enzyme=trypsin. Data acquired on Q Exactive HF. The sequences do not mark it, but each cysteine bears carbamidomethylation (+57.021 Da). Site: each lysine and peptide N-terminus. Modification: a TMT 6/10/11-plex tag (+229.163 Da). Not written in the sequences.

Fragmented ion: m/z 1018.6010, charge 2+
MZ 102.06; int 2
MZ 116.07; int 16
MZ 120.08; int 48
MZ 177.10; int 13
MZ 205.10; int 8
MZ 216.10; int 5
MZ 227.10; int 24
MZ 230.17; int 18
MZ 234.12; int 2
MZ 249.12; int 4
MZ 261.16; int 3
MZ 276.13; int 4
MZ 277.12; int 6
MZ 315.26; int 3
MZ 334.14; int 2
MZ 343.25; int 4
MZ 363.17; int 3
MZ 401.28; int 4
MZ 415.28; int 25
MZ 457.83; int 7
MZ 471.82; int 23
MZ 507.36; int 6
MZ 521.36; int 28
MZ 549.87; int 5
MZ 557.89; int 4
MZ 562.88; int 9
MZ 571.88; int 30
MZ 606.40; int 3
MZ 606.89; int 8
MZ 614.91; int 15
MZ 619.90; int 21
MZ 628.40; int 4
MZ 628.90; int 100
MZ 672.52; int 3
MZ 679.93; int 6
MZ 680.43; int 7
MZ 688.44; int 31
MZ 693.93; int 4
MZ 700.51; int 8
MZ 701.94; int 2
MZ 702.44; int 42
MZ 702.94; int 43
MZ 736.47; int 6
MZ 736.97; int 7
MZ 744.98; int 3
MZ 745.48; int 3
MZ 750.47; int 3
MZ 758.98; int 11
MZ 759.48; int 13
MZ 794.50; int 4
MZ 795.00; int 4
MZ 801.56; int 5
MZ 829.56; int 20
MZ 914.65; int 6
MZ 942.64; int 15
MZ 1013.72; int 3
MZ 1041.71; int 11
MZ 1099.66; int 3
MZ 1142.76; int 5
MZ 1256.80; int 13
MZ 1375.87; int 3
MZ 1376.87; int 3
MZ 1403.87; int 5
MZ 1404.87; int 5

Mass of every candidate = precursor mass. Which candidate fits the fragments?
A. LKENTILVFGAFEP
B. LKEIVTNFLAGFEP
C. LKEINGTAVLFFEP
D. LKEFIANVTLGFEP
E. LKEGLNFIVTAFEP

LKEIVTNFLAGFEP, candidate B.

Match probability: 99%
Matched peaks:
| m/z | ion |
|---|---|
| 116.07 | y1 +P |
| 343.25 | b1 +L |
| 700.51 | b2 +K |
| 829.56 | b3 +E |
| 942.64 | b4 +I |
| 1041.71 | b5 +V |
| 1142.76 | b6 +T |
| 1256.80 | b7 +N |
| 628.90 | b7^2 |
| 1403.87 | b8 +F |
| 702.44 | b8^2 |
| 758.98 | b9^2 +L |
| 794.50 | b10^2 +A |
| 227.10 | y2-H2O |
| 619.90 | b7-H2O^2 |
| 693.93 | b8-NH3^2 |
| 750.47 | b9-NH3^2 |
| 315.26 | a1 |
| 672.52 | a2 |
| 801.56 | a3 |
| 914.65 | a4 |
| 1013.72 | a5 |
| 1375.87 | a8 |
| 177.10 | internal GF-CO |
| 205.10 | internal GF |
| 216.10 | internal TN |
| 249.12 | internal FE-CO |
| 261.16 | internal FL |
| 276.13 | internal AGF |
| 277.12 | internal FE |
| 334.14 | internal GFE |
| 363.17 | internal TNF |
| 102.06 | E immonium |
| 120.08 | F immonium |
| 230.17 | intact tag |
| 702.94 | b8^2 iso1 |
| 759.48 | b9^2 iso1 |
| 795.00 | b10^2 iso1 |
| 1376.87 | a8 iso1 |
| 1404.87 | b8 iso1 |